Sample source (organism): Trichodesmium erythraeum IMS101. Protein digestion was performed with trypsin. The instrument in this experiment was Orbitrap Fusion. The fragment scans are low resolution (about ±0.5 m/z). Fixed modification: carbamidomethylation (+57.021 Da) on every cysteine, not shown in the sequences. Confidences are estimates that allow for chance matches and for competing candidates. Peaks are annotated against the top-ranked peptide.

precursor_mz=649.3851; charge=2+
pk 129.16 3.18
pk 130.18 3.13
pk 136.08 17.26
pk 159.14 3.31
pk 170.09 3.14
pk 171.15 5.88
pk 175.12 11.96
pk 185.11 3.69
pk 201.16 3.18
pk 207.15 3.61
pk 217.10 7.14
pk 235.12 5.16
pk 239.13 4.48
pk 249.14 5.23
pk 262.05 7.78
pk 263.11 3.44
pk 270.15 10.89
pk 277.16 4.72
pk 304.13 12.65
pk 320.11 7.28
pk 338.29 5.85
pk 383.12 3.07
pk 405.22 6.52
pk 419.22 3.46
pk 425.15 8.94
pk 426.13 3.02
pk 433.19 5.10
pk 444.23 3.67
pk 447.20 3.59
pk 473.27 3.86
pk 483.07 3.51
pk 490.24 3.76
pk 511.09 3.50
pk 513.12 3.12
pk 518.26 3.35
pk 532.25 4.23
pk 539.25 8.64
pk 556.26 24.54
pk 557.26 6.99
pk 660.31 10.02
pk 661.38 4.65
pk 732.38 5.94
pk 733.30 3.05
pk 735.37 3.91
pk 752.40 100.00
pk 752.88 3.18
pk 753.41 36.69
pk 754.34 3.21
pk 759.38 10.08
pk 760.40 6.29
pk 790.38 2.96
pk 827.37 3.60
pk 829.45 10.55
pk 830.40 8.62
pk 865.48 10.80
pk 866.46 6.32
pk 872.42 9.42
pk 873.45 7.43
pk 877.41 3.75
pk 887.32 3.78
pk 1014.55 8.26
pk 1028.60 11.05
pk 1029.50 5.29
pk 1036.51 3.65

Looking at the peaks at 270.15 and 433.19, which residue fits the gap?
Difference 163.04, in line with tyrosine (Y) (residue mass 163.06).

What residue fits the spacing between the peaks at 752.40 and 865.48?
A gap of 113.08 fits leucine or isoleucine (L/I), residue mass 113.08.

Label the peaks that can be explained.
175.12,y(1) +R
556.26,y(5)
752.40,y(7) +PV
865.48,y(8) +L
1028.60,y(9) +Y
171.15,b(2) +LG
270.15,b(3) +V
433.19,b(4) +Y
539.25,y(5)-17
735.37,y(7)-17
405.22,a(4)
518.26,a(5)
136.08,immonium Y
557.26,y(5)+i
866.46,y(8)+i
1029.50,y(9)+i

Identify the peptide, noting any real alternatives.
- LGVYLPVPGINR: 0.99

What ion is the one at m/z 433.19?
Peak m/z 433.19 -> b(4): the first 4 residues (LGVY), charge 1+.

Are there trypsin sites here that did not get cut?
It has none.

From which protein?
Protein translocase subunit SecY (secY, Q110C5), residues 40 to 51.

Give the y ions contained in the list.
y1, y5, y7, y8 and y9.